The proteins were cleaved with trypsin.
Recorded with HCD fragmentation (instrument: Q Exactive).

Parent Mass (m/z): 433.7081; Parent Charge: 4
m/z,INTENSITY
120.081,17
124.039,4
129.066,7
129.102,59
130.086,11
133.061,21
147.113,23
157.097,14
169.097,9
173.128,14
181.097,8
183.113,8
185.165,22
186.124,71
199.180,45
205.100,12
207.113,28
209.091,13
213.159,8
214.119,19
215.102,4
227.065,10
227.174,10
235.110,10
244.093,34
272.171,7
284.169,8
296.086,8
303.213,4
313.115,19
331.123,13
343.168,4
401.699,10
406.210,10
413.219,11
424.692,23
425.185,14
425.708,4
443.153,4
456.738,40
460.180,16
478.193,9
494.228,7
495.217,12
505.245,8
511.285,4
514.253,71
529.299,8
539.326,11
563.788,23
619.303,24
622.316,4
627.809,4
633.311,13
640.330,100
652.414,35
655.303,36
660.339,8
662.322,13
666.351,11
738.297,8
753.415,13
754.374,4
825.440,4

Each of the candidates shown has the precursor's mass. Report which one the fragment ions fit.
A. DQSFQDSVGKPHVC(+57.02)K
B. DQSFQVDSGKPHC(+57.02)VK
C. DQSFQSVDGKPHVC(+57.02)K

Candidate B.

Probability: 99%
Ions assigned: [(120.081, "imm F"), (129.102, "y1-H2O"), (130.086, "y1-NH3"), (147.113, "y1"), (186.124, "internal GK"), (207.113, "internal SF-CO"), (215.102, "internal VD"), (227.065, "b2-NH3"), (235.110, "internal SF"), (244.093, "b2"), (313.115, "b3-H2O"), (331.123, "b3"), (343.168, "y9^3"), (406.210, "y3"), (413.219, "y7^2"), (456.738, "y8^2"), (460.180, "b4-H2O"), (478.193, "b4"), (505.245, "y9-H2O^2"), (514.253, "y9^2"), (563.788, "y10^2"), (619.303, "y11-NH3^2"), (627.809, "y11^2"), (640.330, "y5"), (655.303, "b12-NH3^2"), (825.440, "y7")]